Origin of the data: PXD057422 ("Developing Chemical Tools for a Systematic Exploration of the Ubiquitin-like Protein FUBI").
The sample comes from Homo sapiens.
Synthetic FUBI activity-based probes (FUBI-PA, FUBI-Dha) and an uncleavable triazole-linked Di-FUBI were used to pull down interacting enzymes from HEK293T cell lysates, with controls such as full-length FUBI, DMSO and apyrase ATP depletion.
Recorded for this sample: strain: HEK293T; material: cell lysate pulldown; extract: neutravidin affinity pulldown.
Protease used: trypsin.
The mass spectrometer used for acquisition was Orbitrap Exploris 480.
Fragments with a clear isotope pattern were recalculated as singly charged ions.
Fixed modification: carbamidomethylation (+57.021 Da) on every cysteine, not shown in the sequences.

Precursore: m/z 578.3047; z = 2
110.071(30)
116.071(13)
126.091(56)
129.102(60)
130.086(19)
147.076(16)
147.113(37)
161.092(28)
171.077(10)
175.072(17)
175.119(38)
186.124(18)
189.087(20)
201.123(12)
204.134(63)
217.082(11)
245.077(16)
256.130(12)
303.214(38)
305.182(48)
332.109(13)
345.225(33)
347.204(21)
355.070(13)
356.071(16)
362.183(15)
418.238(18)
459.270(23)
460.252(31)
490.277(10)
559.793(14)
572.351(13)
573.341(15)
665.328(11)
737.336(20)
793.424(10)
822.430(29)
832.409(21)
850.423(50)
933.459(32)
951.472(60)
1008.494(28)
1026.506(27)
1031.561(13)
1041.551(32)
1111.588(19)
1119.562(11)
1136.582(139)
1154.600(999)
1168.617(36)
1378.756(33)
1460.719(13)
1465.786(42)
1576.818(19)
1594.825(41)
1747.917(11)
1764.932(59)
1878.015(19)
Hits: no reliable match
Observed mass: 1154.595 Da